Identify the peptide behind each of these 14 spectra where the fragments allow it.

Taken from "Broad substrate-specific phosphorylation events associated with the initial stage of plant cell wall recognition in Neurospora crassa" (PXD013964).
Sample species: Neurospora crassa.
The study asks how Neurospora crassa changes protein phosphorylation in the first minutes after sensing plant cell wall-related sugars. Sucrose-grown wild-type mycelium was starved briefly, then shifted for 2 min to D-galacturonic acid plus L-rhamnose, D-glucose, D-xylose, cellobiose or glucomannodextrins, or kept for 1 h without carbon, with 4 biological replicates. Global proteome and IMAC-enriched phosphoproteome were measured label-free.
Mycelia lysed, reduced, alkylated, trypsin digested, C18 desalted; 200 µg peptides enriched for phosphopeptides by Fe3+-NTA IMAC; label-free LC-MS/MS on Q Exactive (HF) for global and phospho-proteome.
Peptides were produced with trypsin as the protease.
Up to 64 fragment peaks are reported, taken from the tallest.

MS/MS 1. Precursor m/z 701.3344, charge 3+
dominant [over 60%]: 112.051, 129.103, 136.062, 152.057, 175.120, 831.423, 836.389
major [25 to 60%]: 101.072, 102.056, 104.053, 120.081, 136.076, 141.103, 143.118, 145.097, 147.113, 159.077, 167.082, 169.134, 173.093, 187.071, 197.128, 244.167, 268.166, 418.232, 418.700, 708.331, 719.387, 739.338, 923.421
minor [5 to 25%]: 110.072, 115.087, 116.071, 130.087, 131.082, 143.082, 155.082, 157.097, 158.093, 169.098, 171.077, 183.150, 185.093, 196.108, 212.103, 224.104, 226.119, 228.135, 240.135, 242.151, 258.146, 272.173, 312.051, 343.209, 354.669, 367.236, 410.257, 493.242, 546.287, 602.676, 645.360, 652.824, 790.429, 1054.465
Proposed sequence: TAPVAVSDNDDSVGEVQAAEK
Probability: 90%
Annotated peaks: 147.11 (y1) | 418.23 (y4) | 546.29 (y5) | 645.36 (y6) | 831.42 (y8) | 173.09 (b2) | 129.10 (y1-H2O) | 130.09 (y1-NH3) | 258.15 (y2-H2O) | 155.08 (b2-H2O) | 145.10 (a2) | 242.15 (a3) | 101.07 (imm Q) | 102.06 (imm E)

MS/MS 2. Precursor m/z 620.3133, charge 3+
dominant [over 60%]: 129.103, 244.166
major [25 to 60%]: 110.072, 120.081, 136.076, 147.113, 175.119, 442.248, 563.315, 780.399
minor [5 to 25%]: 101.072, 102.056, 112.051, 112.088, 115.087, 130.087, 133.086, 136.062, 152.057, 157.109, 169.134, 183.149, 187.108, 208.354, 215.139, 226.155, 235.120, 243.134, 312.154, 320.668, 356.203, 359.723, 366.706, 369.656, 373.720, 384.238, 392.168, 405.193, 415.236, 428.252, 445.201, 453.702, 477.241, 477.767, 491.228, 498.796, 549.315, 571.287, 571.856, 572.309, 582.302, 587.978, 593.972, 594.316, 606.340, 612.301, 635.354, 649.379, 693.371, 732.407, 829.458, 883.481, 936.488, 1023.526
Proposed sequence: KRSSTGGY(ph)LPPPISYR
Probability: 60%
Competing matches: KRS(ph)STGGYLPPPISYR (10%); KRSS(ph)TGGYLPPPISYR (10%); KRSST(ph)GGYLPPPISYR (5%)
Too few site-determining ions to place the modification firmly.
Annotated peaks for the leading candidate: 175.12 (y1) | 635.35 (y5) | 732.41 (y6) | 366.71 (y6^2) | 829.46 (y7) | 415.24 (y7^2) | 157.11 (y1-H2O) | 442.25 (b4-NH3) | 112.09 (imm R-NH3) | 136.08 (imm Y)

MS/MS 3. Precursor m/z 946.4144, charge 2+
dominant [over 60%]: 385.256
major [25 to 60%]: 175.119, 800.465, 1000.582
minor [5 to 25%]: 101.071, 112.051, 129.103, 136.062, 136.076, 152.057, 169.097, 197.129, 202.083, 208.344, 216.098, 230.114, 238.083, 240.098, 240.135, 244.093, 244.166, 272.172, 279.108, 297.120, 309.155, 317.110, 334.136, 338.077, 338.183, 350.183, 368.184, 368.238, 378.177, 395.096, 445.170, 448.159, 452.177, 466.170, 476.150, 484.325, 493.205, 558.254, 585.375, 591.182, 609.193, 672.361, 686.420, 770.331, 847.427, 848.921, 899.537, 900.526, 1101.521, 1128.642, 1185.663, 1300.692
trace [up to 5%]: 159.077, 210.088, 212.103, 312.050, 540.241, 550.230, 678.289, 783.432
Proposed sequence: SS(ph)T(ph)GVDGQTVNTTVPIR
Probability: 40%
Competing matches: S(ph)S(ph)TGVDGQTVNTTVPIR (35%); S(ph)ST(ph)GVDGQTVNTTVPIR (25%)
Too few site-determining ions to place the modification firmly.
Annotated peaks for the leading candidate: 175.12 (y1) | 385.26 (y3) | 484.33 (y4) | 585.38 (y5) | 686.42 (y6) | 800.47 (y7) | 899.54 (y8) | 1000.58 (y9) | 1128.64 (y10) | 1185.66 (y11) | 1300.69 (y12) | 783.43 (y7-NH3) | 338.08 (b3-H3PO4) | 395.10 (b4-H3PO4) | 609.19 (b6-H3PO4) | 197.13 (VP internal) | 212.10 (QT-H2O internal) | 216.10 (NT internal) | 230.11 (QT internal) | 101.07 (imm Q)

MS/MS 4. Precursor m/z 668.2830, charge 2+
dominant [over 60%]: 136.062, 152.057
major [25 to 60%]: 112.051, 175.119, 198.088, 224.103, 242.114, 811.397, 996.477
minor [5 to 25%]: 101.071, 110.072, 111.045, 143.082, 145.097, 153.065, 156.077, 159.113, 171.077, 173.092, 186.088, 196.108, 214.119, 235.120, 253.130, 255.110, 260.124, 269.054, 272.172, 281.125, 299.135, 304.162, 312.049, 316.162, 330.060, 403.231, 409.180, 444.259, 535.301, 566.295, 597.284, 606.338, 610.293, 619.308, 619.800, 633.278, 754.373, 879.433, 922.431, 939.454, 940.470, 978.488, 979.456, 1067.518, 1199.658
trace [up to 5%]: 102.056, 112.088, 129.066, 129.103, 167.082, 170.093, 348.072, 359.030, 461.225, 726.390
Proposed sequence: S(ph)TAGQGSTYVER
Probability: 70%
Competing matches: ST(ph)AGQGSTYVER (30%)
Too few site-determining ions to place the modification firmly.
Annotated peaks for the leading candidate: 175.12 (y1) | 304.16 (y2) | 403.23 (y3) | 566.30 (y4) | 754.37 (y6) | 811.40 (y7) | 939.45 (y8) | 996.48 (y9) | 1067.52 (y10) | 269.05 (b2) | 922.43 (y8-NH3) | 461.23 (y8-H2O^2) | 979.46 (y9-NH3) | 171.08 (b2-H3PO4) | 242.11 (b3-H3PO4) | 299.14 (b4-H3PO4) | 101.07 (imm Q) | 102.06 (imm E) | 112.09 (imm R-NH3)

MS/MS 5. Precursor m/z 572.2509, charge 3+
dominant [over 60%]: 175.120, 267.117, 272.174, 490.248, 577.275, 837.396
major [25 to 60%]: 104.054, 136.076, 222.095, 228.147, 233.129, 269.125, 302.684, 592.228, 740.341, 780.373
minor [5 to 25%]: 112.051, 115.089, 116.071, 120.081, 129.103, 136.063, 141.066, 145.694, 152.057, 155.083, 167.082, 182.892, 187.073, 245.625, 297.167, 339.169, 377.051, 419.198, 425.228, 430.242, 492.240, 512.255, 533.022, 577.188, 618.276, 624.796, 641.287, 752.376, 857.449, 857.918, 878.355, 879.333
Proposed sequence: RAS(ph)QSPGNPYSPSMR
Probability: 90%
Competing matches: RASQS(ph)PGNPYSPSMR (5%)
Too few site-determining ions to place the modification firmly.
Annotated peaks for the leading candidate: 175.12 (y1) | 490.25 (y4) | 245.63 (y4^2) | 577.28 (y5) | 740.34 (y6) | 837.40 (y7) | 419.20 (y7^2) | 228.15 (b2) | 878.36 (b8) | 297.17 (b3-H3PO4) | 425.23 (b4-H3PO4) | 512.26 (b5-H3PO4) | 592.23 (b5-H2O) | 780.37 (b8-H3PO4) | 155.08 (PG internal) | 269.13 (PGN internal) | 104.05 (imm M) | 136.08 (imm Y)

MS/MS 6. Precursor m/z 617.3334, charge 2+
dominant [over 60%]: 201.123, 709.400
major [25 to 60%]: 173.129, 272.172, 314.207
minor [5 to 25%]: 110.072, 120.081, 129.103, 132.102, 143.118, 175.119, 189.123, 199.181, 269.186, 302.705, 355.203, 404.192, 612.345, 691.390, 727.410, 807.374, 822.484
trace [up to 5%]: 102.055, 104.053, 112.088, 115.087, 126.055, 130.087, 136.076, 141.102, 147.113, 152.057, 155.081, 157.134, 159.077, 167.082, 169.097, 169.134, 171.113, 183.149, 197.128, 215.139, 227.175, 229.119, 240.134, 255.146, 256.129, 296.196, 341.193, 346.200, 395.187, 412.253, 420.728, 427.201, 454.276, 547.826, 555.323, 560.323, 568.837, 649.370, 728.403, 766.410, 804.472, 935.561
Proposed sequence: SLILPGTIS(ph)PR
Probability: 98%
Annotated peaks: 175.12 (y1) | 272.17 (y2) | 807.37 (y7) | 404.19 (y7^2) | 201.12 (b2) | 314.21 (b3) | 255.15 (y2-NH3) | 341.19 (y3-H3PO4) | 454.28 (y4-H3PO4) | 555.32 (y5-H3PO4) | 612.35 (y6-H3PO4) | 709.40 (y7-H3PO4) | 355.20 (y7-H3PO4^2) | 395.19 (y7-H2O^2) | 822.48 (y8-H3PO4) | 935.56 (y9-H3PO4) | 296.20 (b3-H2O) | 173.13 (a2) | 155.08 (PG internal) | 159.08 (GT internal) | 197.13 (TI-H2O internal) | 199.18 (LI-CO internal) | 215.14 (TI internal) | 227.18 (LI internal) | 256.13 (PGT internal) | 112.09 (imm R-NH3)

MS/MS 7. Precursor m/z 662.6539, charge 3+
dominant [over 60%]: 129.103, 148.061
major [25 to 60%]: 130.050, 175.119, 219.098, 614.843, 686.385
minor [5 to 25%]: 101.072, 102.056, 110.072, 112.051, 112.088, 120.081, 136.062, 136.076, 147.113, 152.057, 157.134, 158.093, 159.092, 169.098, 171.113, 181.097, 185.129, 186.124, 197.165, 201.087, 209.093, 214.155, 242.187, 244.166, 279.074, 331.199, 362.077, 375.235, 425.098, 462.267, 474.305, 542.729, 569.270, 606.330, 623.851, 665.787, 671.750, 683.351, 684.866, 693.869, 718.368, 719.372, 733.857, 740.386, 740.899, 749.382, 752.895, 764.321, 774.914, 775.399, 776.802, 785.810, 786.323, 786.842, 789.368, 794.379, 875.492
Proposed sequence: KIPT(ph)PASSRTT(ph)PDVSIR
Probability: 50%
Competing matches: KIPT(ph)PASS(ph)RTTPDVSIR (15%); KIPT(ph)PAS(ph)SRTTPDVSIR (10%); KIPT(ph)PASSRT(ph)TPDVSIR (10%)
Too few site-determining ions to place the modification firmly.
Annotated peaks for the leading candidate: 175.12 (y1) | 375.24 (y3) | 474.31 (y4) | 686.39 (y6) | 733.86 (y13^2) | 242.19 (b2) | 158.09 (y1-NH3) | 684.87 (y13-H3PO4^2) | 112.09 (imm R-NH3)

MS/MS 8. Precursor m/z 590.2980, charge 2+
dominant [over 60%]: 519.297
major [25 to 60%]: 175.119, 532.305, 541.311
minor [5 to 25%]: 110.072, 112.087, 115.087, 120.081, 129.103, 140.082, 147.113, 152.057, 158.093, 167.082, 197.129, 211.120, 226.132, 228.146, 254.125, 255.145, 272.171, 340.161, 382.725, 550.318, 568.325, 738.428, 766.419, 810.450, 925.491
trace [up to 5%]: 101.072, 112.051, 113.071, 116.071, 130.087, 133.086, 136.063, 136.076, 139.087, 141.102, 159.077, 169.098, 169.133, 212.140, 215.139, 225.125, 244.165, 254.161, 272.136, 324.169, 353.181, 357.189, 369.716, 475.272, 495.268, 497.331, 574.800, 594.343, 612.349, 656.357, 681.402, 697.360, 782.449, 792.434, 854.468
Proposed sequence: ARELGTS(ph)IPR
Probability: 60%
Competing matches: ARELGT(ph)SIPR (35%)
Too few site-determining ions to place the modification firmly.
Annotated peaks for the leading candidate: 175.12 (y1) | 272.17 (y2) | 228.15 (b2) | 357.19 (b3) | 158.09 (y1-NH3) | 254.16 (y2-H2O) | 255.15 (y2-NH3) | 612.35 (y6-H3PO4) | 854.47 (y8-H3PO4) | 211.12 (b2-NH3) | 340.16 (b3-NH3) | 697.36 (b7-H3PO4) | 810.45 (b8-H3PO4) | 541.31 (precursor-H3PO4^2) | 112.09 (imm R-NH3)

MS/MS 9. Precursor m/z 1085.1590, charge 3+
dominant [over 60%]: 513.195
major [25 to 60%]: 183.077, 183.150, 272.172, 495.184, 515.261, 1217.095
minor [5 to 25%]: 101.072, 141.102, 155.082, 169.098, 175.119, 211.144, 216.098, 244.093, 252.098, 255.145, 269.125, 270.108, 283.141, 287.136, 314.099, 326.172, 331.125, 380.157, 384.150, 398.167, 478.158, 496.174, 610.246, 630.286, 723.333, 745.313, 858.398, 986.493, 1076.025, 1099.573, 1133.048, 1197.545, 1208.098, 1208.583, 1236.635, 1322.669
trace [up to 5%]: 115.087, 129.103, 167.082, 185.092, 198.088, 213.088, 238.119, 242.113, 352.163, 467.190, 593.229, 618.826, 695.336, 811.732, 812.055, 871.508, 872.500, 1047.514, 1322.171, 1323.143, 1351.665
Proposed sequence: (ac)-S(ph)ASQDPIPANGGSIEENLDHLKLDDNEPR
Probability: 60%
Competing matches: (ac)-SAS(ph)QDPIPANGGSIEENLDHLKLDDNEPR (35%)
Too few site-determining ions to place the modification firmly.
Annotated peaks for the leading candidate: 175.12 (y1) | 272.17 (y2) | 515.26 (y4) | 630.29 (y5) | 745.31 (y6) | 858.40 (y7) | 986.49 (y8) | 1099.57 (y9) | 1236.64 (y10) | 618.83 (y10^2) | 1351.67 (y11) | 1047.51 (y18^2) | 1076.03 (y19^2) | 1133.05 (y20^2) | 1217.10 (y22^2) | 1322.17 (y24^2) | 255.15 (y2-NH3) | 1208.10 (y22-H2O^2) | 1208.58 (y22-NH3^2) | 183.08 (b2-H3PO4) | 270.11 (b3-H3PO4) | 398.17 (b4-H3PO4) | 513.20 (b5-H3PO4) | 610.25 (b6-H3PO4) | 723.33 (b7-H3PO4) | 141.10 (PA-CO internal) | 169.10 (PA internal) | 183.15 (PI-CO internal) | 185.09 (DP-CO internal) | 198.09 (SQ-H2O internal) | 211.14 (PI internal) | 213.09 (DP internal) | 216.10 (SQ internal) | 244.09 (QD internal) | 269.13 (ASQ-H2O internal) | 283.14 (PAN internal) | 287.14 (ASQ internal) | 326.17 (DPI internal) | 331.13 (SQD internal) | 101.07 (imm Q) | 1322.67 (y24^2 M+1)

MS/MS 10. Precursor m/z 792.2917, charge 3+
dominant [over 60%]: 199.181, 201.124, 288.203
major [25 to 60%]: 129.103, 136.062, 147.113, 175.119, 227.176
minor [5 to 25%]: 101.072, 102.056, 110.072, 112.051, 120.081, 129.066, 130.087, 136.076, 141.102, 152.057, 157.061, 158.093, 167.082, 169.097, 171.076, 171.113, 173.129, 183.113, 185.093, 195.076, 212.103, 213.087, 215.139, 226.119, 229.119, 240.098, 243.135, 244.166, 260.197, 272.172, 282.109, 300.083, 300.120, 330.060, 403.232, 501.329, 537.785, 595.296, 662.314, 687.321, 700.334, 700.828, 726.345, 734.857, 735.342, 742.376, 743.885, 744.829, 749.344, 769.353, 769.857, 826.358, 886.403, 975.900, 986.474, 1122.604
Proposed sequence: DLDS(ph)DYDS(ph)DDVEETDIGRR
Probability: 85%
Competing matches: something unlisted (15%)
Annotated peaks: 175.12 (y1) | 501.33 (y4) | 537.79 (y9^2) | 595.30 (y10^2) | 229.12 (b2) | 158.09 (y1-NH3) | 687.32 (y12-H3PO4^2) | 744.83 (y13-H3PO4^2) | 826.36 (y14-H3PO4^2) | 201.12 (a2) | 102.06 (imm E) | 136.08 (imm Y)

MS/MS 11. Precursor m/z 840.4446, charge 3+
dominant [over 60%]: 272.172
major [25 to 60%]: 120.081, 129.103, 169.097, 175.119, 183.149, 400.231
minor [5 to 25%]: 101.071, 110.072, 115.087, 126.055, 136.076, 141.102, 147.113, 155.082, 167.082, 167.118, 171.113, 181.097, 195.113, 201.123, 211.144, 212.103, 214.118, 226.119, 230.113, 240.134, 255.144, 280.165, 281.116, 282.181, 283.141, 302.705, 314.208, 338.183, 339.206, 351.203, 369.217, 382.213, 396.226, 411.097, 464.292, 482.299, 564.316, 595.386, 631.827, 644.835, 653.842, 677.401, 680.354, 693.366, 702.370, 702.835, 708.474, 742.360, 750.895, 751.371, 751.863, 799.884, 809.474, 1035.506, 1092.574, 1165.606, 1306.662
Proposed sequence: VNPALSIIIPPPPGGIDSQVTT(ph)PR
Probability: 45%
Competing matches: VNPALSIIIPPPPGGIDS(ph)QVTTPR (35%); VNPALSIIIPPPPGGIDSQVT(ph)TPR (10%)
Too few site-determining ions to place the modification firmly.
Annotated peaks for the leading candidate: 175.12 (y1) | 272.17 (y2) | 702.84 (y13^2) | 751.37 (y14^2) | 799.88 (y15^2) | 214.12 (b2) | 382.21 (b4) | 255.14 (y2-NH3) | 1306.66 (y13-H3PO4) | 653.84 (y13-H3PO4^2) | 702.37 (y14-H3PO4^2) | 742.36 (y14-H2O^2) | 750.90 (y15-H3PO4^2) | 564.32 (b6-H2O) | 677.40 (b7-H2O) | 212.10 (PGG internal) | 282.18 (PAL internal) | 283.14 (NPA internal) | 314.21 (LSI internal) | 369.22 (PALS internal) | 396.23 (NPAL internal) | 482.30 (PALSI internal) | 595.39 (PALSII internal) | 101.07 (imm Q)

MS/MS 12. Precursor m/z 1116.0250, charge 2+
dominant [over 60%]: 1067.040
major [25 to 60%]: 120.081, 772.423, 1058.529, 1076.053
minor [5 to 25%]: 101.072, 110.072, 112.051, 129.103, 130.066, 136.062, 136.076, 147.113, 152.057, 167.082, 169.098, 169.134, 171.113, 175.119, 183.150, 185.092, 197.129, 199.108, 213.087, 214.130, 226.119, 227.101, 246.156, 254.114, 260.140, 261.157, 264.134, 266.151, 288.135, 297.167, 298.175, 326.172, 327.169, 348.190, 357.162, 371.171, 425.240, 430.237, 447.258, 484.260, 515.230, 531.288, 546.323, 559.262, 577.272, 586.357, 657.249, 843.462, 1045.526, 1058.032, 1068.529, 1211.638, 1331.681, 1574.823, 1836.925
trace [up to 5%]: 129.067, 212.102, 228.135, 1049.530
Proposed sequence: RGT(ph)FDSLYGPGQVIETGPTR
Probability: 90%
Annotated peaks: 175.12 (y1) | 430.24 (y4) | 531.29 (y5) | 1211.64 (y12) | 1574.82 (y15) | 1836.93 (y17) | 214.13 (b2) | 657.25 (b5) | 297.17 (b3-H3PO4) | 559.26 (b5-H3PO4) | 1067.04 (precursor-H3PO4^2) | 212.10 (GPG internal) | 101.07 (imm Q) | 120.08 (imm F) | 136.08 (imm Y)

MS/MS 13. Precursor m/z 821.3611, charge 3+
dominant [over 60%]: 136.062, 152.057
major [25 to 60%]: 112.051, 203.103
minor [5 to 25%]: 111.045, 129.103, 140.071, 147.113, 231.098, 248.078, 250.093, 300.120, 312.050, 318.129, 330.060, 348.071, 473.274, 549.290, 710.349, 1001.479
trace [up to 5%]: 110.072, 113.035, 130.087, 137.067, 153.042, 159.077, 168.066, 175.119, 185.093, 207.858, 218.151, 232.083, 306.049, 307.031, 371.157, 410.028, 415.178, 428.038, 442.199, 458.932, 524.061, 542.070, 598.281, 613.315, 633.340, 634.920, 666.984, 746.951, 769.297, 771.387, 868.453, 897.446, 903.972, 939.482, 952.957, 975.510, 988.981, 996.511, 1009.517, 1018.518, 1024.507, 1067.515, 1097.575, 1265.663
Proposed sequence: TESAAASGRTS(ph)PAPSSGRAS(ph)PSAAK
Probability: 50%
Competing matches: TESAAAS(ph)GRTSPAPSSGRAS(ph)PSAAK (15%); TESAAASGRTS(ph)PAPS(ph)SGRASPSAAK (5%); TESAAASGRTS(ph)PAPSS(ph)GRASPSAAK (5%); something unlisted (25%)
Too few site-determining ions to place the modification firmly.
Annotated peaks for the leading candidate: 147.11 (y1) | 218.15 (y2) | 473.27 (y5) | 598.28 (y12^2) | 231.10 (b2) | 318.13 (b3) | 129.10 (y1-H2O) | 130.09 (y1-NH3) | 1097.58 (y12-H3PO4) | 549.29 (y12-H3PO4^2) | 1265.66 (y14-H3PO4) | 633.34 (y14-H3PO4^2) | 952.96 (y20-H3PO4^2) | 1067.52 (y23-H3PO4^2) | 300.12 (b3-H2O) | 371.16 (b4-H2O) | 442.20 (b5-H2O) | 1001.48 (b11-H3PO4) | 203.10 (a2)

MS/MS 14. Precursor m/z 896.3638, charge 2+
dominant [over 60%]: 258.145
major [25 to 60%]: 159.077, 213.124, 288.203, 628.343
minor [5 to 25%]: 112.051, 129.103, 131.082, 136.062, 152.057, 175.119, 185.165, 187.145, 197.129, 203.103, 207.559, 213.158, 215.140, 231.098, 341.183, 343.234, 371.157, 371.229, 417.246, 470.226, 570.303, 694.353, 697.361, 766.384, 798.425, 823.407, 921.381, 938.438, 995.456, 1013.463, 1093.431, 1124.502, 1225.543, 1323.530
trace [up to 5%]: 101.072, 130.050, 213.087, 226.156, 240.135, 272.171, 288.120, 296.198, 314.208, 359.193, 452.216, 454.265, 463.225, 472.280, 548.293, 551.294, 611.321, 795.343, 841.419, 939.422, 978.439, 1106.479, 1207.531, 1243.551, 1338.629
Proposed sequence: SAVIT(ph)EGDGSS(ph)PNELR
Probability: 98%
Annotated peaks: 175.12 (y1) | 288.20 (y2) | 417.25 (y3) | 628.34 (y5) | 795.34 (y6) | 159.08 (b2) | 258.15 (b3) | 371.23 (b4) | 611.32 (y5-NH3) | 697.36 (y6-H3PO4) | 841.42 (y8-H3PO4) | 921.38 (y8-H2O) | 1013.46 (y10-H3PO4) | 1093.43 (y10-H2O) | 1323.53 (y12-H3PO4) | 240.14 (b3-H2O) | 454.27 (b5-H3PO4) | 131.08 (a2) | 343.23 (a4) | 185.17 (VI-CO internal) | 213.16 (VI internal)